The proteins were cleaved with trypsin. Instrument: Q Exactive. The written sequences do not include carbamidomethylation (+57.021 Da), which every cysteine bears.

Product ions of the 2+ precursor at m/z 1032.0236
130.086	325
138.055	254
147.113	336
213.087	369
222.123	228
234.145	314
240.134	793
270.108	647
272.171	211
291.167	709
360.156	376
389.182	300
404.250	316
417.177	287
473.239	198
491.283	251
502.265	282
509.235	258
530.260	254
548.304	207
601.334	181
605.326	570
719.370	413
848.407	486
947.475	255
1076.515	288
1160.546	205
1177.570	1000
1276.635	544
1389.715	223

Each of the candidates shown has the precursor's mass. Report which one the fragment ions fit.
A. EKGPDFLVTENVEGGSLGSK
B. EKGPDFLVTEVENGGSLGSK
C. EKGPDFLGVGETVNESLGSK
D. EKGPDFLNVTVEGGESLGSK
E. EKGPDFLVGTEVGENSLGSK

Answer: B
Matches (b and y ions) = 12 for A, 14 for B, 7 for C, 7 for D and 9 for E.

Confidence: 99%
Ion assignments:
ion	m/z
y1-NH3	130.086
y1	147.113
int. PD	213.087
y2	234.145
b2-H2O	240.134
int. GPD	270.108
y3	291.167
int. PDF	360.156
y4	404.250
int. GPDF	417.177
int. PDFL	473.239
y5	491.283
b5-H2O	509.235
y6	548.304
y7	605.326
y8	719.370
y9	848.407
y10	947.475
y11	1076.515
y12-NH3	1160.546
y12	1177.570
y13	1276.635
y14	1389.715